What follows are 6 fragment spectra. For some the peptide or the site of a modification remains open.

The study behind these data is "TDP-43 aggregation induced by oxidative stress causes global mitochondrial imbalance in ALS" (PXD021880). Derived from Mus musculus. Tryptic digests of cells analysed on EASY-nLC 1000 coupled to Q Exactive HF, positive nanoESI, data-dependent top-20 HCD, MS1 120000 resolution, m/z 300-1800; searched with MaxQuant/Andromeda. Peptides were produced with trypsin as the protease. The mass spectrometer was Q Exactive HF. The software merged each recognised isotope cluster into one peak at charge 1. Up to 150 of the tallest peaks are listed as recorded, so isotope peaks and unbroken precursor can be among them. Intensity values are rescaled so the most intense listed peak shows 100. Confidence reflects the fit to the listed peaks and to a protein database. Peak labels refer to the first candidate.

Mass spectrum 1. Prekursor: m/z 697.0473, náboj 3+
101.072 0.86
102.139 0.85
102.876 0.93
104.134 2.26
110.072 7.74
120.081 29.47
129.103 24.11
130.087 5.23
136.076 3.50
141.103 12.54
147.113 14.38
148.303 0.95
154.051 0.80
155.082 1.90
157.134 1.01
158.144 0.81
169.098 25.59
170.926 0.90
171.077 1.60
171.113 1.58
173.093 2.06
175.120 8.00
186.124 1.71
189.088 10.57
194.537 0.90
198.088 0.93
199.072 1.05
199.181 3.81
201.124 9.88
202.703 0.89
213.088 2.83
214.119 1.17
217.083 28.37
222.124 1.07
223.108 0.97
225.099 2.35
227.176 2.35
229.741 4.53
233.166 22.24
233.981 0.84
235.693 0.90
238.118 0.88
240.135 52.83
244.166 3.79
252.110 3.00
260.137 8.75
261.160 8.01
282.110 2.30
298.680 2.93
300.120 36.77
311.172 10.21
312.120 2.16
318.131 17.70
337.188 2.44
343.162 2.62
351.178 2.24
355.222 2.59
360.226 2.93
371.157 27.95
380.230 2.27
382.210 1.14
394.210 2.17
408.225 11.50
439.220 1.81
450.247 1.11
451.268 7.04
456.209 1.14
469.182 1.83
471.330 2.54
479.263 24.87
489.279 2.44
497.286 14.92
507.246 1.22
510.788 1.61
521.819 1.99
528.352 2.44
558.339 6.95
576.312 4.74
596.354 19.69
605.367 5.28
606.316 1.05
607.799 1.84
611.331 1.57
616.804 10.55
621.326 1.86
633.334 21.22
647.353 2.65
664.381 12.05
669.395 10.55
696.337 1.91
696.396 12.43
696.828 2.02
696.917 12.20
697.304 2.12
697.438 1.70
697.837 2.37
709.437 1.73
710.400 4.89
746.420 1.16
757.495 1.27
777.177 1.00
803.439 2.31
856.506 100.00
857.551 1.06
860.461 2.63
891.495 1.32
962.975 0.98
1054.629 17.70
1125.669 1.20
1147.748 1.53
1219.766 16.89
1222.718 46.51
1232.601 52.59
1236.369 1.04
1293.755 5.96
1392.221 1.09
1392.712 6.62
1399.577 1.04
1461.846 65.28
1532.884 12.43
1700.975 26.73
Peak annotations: 129.10 = y1-H2O | 130.09 = y1-NH3 | 147.11 = y1 | 189.09 = a2 | 199.07 = b2-H2O | 217.08 = b2 | 240.14 = internal APA | 300.12 = b3-H2O | 311.17 = internal APAA | 318.13 = b3 | 337.19 = internal PAAP | 371.16 = b4-H2O | 408.23 = internal PAAPA | 471.33 = y4 | 479.26 = internal PAAPAA | 757.50 = y6 | 1054.63 = y9 | 1125.67 = y10 | 1222.72 = y11 | 1293.76 = y12 | 1461.85 = y14 | 1532.88 = y15 | 1700.98 = y17
Matches:
- SETAPAAPAAPAPAEK[Carbamidomethyl]TPVKK, probability 35%
- SETAPAAPAAPAPAEKTPVK[Carbamidomethyl]K, probability 35%

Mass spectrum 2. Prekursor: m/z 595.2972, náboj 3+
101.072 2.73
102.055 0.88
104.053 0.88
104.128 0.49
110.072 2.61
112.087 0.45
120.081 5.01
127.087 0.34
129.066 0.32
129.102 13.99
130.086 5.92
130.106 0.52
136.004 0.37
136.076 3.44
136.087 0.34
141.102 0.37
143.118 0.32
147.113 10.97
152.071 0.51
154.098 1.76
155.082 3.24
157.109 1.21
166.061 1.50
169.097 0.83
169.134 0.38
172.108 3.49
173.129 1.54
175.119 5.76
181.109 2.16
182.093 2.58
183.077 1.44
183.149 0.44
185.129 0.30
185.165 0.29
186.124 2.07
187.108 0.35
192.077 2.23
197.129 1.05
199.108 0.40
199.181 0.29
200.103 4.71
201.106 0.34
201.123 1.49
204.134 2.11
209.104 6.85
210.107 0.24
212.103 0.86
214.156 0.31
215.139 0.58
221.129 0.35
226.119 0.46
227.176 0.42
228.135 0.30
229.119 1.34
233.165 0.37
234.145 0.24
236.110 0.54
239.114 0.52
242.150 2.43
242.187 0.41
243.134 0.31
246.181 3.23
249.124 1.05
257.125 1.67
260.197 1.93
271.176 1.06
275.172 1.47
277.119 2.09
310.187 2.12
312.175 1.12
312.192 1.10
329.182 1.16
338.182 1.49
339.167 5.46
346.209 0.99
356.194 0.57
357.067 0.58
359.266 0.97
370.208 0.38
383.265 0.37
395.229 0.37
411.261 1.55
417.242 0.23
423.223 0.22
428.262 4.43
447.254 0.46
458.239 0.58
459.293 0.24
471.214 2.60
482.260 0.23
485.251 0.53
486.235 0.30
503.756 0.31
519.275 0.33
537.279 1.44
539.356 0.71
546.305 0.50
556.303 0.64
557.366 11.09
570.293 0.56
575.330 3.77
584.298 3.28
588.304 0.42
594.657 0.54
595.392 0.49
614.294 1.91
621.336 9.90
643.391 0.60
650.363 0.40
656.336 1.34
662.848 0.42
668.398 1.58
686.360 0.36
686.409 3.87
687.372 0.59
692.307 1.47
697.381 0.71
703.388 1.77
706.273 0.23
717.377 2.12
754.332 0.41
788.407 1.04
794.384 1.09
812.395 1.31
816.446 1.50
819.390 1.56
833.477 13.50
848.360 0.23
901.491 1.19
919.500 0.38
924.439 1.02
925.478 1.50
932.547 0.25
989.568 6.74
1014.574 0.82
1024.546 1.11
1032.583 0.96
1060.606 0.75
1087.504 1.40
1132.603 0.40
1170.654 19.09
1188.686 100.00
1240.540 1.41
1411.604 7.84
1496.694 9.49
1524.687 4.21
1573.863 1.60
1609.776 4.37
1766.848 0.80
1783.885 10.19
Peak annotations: 112.09 = R-NH3 immonium | 129.10 = y1-H2O | 130.09 = y1-NH3 | 130.11 = y1-H2O 13C | 136.08 = Y immonium | 147.11 = y1 | 236.11 = b4++ | 242.19 = y2-H2O | 260.20 = y2 | 471.21 = b4 | 556.30 = a5 | 584.30 = b5 | 697.38 = b6 | 754.33 = b13-NH3++ | 819.39 = b14++ | 924.44 = y8 | 1087.50 = y9 | 1240.54 = b10 | 1411.60 = b12 | 1496.69 = a13 | 1524.69 = b13 | 1609.78 = y14-H2O | 1783.89 = precursor
Matches:
- RGPC[Carbamidomethyl]IIYNEDNGIIK with a sodium ion in place of a proton (+21.982 Da) (unlocalised), probability 40%

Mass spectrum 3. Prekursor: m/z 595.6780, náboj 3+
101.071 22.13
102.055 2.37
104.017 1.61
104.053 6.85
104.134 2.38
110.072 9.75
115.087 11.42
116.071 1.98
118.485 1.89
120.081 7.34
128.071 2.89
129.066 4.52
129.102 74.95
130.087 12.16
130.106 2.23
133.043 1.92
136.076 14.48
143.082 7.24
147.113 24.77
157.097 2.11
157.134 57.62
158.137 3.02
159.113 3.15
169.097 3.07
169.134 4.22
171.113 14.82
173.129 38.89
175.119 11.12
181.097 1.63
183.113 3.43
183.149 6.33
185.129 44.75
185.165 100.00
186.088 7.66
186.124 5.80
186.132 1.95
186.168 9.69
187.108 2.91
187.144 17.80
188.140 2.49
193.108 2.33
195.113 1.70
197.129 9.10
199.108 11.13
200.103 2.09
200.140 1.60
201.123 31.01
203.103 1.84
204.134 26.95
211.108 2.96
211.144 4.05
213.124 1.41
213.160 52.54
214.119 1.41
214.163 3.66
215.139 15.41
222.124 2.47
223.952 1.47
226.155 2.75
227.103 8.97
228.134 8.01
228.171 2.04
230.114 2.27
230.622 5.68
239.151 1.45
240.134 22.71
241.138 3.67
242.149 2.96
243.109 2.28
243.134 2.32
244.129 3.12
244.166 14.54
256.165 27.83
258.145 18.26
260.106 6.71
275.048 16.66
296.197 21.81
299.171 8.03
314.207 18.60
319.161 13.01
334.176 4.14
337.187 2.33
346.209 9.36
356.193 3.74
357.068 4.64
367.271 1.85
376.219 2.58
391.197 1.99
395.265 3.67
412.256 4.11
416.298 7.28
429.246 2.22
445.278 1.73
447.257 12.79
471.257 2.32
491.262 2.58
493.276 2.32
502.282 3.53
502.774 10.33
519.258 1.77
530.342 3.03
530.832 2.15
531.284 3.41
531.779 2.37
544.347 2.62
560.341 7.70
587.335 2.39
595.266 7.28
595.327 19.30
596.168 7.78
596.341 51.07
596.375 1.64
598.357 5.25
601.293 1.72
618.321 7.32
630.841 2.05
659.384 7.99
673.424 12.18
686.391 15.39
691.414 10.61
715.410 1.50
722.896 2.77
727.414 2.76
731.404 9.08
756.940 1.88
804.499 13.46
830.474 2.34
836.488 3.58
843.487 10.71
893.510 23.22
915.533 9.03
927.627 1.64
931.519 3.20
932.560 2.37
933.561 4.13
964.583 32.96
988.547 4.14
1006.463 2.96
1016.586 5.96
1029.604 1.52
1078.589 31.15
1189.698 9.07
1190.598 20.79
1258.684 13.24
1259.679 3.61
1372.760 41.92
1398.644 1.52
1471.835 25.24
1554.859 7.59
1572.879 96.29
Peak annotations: 101.07 = Q immonium | 102.06 = E immonium | 129.10 = y1-H2O | 130.09 = y1-NH3 | 130.11 = y1-H2O 13C | 147.11 = y1 | 185.17 = a2 | 200.14 = y3-NH3++ | 213.16 = b2 | 214.16 = b2 13C | 296.20 = b3-H2O | 314.21 = b3 | 395.27 = b4-H2O | 416.30 = y3 | 530.34 = y4 | 659.38 = y5 | 727.41 = y12-H2O++ | 843.49 = y14++ | 915.53 = y7 | 1016.59 = y8 | 1372.76 = y11 | 1471.84 = y12 | 1554.86 = y13-H2O | 1572.88 = y13
Matches:
- VLTVIN[Deamidated]QTQKENLRK, probability 60%
- VLTVINQ[Deamidated]TQKENLRK, probability 10%

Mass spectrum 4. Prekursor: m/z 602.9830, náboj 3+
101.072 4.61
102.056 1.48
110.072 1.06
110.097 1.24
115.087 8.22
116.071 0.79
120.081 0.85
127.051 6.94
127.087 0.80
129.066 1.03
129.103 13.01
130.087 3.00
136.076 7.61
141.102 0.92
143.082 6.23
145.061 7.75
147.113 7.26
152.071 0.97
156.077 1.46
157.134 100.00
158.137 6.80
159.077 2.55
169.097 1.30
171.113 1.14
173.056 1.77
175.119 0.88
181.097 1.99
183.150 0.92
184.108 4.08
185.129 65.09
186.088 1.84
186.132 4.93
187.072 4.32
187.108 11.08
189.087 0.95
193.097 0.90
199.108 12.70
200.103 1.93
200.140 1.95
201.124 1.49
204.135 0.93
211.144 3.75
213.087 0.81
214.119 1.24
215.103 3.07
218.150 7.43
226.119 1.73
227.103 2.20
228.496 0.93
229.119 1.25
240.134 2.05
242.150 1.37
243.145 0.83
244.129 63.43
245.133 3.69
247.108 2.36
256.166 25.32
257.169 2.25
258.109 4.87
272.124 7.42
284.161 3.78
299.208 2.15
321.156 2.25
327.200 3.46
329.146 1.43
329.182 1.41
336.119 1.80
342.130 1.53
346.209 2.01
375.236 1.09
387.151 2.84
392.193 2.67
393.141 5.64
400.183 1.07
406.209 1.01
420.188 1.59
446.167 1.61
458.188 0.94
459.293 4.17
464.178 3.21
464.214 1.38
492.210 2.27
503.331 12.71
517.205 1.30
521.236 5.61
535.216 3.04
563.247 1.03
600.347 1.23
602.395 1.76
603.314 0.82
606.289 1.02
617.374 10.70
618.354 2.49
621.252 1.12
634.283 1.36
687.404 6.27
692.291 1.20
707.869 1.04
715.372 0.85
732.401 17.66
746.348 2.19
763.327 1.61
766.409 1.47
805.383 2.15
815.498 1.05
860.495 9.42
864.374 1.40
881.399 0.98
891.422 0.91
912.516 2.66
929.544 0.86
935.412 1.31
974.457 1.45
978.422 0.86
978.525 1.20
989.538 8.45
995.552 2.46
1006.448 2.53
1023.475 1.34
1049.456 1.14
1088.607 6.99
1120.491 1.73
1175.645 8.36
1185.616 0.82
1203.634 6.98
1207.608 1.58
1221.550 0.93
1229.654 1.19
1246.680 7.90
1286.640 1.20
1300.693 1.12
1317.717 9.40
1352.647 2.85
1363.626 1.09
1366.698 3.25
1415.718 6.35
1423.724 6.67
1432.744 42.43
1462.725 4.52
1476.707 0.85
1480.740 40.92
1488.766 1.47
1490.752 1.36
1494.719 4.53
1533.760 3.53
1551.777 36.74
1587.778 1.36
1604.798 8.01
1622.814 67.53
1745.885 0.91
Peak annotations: 101.07 = internal AG-CO | 102.06 = E immonium | 115.09 = internal AA-CO | 129.07 = internal AG | 129.10 = y1-H2O | 130.09 = y1-NH3 | 136.08 = Y immonium | 143.08 = internal AA | 147.11 = y1 | 157.13 = a2 | 158.14 = a2 13C | 185.13 = b2 | 186.09 = internal AGG | 186.13 = b2 13C | 187.11 = internal DV-CO | 200.10 = internal AAG | 200.14 = y3-NH3++ | 201.12 = internal VE-CO | 215.10 = internal DV | 229.12 = internal VE | 244.13 = internal KN[Deamidated] | 245.13 = internal KN[Deamidated] 13C | 256.17 = b3 | 257.17 = b3 13C | 299.21 = a4 | 327.20 = b4 | 336.12 = internal GYD | 393.14 = internal GGYD | 503.33 = y4 | 600.35 = y5-NH3 | 617.37 = y5 | 715.37 = y6-NH3 | 732.40 = y6 | 860.50 = y7 | 989.54 = y8 | 1088.61 = y9 | 1185.62 = y10-H2O | 1203.63 = y10 | 1366.70 = y11 | 1423.72 = y12 | 1462.73 = y13-H2O | 1480.74 = y13 | 1533.76 = y14-H2O | 1551.78 = y14 | 1604.80 = y15-H2O | 1622.81 = y15
Matches:
- ALAAGGYDVEKN[Deamidated]NSRIK, probability 50%
- ALAAGGYDVEKNN[Deamidated]SRIK, probability 45%

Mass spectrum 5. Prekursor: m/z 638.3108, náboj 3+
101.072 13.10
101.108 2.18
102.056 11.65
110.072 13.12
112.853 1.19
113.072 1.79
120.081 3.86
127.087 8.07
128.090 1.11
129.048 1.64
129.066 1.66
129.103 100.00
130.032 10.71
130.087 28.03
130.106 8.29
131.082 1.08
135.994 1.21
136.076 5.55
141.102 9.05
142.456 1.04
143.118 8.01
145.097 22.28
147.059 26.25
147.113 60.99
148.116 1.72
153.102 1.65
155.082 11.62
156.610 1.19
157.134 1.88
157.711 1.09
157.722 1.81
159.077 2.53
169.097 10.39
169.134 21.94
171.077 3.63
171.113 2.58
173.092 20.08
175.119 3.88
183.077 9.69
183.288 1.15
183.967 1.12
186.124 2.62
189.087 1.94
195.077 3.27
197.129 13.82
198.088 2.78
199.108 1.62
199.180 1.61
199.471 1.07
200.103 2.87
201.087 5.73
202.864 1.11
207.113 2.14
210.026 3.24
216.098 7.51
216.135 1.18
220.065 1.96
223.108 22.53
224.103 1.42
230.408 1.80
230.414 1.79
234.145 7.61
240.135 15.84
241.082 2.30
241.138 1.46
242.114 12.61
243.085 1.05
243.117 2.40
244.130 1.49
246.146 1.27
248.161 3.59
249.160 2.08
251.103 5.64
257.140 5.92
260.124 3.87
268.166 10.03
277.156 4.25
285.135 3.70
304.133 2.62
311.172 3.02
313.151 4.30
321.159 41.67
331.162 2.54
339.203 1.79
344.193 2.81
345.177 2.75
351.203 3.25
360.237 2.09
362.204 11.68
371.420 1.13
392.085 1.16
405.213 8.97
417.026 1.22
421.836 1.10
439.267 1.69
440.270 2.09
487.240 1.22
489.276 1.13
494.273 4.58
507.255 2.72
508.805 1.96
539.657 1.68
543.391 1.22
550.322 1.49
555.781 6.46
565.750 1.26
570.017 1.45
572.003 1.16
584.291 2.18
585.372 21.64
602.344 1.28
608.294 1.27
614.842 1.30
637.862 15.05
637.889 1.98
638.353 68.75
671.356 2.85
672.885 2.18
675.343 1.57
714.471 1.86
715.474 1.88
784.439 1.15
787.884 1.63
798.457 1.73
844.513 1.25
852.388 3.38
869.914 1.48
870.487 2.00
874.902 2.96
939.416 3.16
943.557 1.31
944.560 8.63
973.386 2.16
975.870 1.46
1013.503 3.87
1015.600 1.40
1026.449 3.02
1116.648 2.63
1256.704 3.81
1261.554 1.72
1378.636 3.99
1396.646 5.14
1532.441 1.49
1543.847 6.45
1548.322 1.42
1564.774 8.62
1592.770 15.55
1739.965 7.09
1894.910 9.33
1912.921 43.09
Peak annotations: 101.11 = K immonium | 102.06 = a1 | 129.10 = y1-H2O | 130.09 = y1-NH3 | 130.11 = y1-H2O 13C | 147.11 = y1 | 148.12 = y1 13C | 173.09 = a2 | 183.08 = b2-H2O | 201.09 = b2 | 268.17 = internal IPG | 304.13 = y2-NH3 | 321.16 = y2 | 351.20 = internal PGPV | 671.36 = y6 | 784.44 = y7 | 787.88 = b14-H2O++ | 874.90 = b15-H2O++ | 973.39 = b8 | 1378.64 = b12-H2O | 1396.65 = b12 | 1564.77 = a14 | 1592.77 = b14 | 1912.92 = precursor
Matches:
- EAEEENRDRIPGPVC[Propionamide]K, probability 40%

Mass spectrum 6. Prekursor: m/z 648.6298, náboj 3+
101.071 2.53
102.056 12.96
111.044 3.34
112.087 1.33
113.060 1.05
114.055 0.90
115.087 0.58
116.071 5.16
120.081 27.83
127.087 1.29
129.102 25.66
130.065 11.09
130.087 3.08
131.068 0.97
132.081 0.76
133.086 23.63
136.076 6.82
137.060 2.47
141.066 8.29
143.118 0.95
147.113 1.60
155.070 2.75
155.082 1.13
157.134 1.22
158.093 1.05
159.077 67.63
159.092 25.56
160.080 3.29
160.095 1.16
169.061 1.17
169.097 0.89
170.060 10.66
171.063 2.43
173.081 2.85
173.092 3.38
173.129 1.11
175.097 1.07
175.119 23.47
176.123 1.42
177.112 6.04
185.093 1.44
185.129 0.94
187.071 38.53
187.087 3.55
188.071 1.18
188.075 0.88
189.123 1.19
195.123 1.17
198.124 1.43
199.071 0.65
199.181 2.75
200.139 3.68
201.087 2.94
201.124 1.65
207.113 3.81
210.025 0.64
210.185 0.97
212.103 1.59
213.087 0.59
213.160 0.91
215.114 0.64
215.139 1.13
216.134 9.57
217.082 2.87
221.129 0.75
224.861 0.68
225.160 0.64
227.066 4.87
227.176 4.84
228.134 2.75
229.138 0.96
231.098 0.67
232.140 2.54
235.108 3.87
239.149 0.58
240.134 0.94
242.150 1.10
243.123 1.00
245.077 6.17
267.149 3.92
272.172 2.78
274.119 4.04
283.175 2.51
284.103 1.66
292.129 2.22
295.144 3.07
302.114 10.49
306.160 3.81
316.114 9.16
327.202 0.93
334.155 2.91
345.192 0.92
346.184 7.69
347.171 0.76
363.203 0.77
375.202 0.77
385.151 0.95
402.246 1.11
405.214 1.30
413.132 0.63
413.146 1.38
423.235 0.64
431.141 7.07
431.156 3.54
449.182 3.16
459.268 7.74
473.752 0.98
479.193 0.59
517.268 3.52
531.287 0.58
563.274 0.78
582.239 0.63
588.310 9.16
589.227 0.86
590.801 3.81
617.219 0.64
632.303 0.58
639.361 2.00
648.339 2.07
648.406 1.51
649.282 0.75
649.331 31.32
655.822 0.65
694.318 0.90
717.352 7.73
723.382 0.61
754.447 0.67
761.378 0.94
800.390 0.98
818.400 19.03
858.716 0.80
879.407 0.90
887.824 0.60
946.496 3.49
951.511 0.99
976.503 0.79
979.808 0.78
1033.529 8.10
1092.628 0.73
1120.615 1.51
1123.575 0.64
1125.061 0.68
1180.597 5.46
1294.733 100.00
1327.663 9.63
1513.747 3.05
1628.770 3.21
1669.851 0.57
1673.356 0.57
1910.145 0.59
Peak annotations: none made
Matches: not identified